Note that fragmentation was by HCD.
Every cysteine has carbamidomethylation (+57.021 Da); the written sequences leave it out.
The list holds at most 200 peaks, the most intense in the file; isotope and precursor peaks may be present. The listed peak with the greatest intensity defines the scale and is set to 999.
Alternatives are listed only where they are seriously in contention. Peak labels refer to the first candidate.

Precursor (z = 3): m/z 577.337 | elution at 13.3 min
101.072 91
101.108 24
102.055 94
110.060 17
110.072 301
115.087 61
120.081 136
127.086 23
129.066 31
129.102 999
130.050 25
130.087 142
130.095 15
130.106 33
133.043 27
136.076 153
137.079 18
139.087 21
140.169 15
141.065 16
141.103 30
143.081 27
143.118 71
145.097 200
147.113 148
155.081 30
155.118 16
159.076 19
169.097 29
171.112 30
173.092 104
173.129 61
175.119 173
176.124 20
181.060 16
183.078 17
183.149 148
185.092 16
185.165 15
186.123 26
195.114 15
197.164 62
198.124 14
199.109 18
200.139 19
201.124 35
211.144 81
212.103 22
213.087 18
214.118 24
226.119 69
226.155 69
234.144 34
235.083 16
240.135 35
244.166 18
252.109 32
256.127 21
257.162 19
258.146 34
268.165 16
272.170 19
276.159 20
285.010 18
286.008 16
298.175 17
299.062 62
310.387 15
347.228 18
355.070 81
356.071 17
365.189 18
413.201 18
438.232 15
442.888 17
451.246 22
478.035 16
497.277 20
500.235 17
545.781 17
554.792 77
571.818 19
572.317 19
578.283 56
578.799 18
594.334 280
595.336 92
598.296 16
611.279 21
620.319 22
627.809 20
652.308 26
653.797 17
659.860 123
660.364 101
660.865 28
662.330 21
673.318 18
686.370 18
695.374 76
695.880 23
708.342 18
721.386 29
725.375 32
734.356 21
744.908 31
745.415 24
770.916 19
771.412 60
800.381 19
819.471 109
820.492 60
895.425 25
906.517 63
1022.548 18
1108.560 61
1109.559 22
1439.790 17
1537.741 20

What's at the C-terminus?
R (arginine).

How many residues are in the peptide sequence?
16 residues.

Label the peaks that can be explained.
* 101.072 = imm. Q
* 101.108 = a1
* 175.119 = y1
* 176.124 = y1 M+1
* 497.277 = y4
* 545.781 = y10-H2O++
* 554.792 = y10++
* 594.334 = y5
* 595.336 = y5 M+1
* 659.860 = y12++
* 660.364 = y12++ M+1
* 660.865 = y12++ M+2
* 686.370 = y13-H2O++
* 695.374 = y13++
* 695.880 = y13++ M+1
* 744.908 = y14++
* 745.415 = y14++ M+1
* 819.471 = y7
* 906.517 = y8
* 1108.560 = y10
* 1109.559 = y10 M+1

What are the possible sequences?
KIVAPISDSPKPPPQR
Probability correct: 0.99

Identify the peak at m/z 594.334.
Identity of m/z 594.334: y5 - the last 5 residues (PPPQR), charge 1+.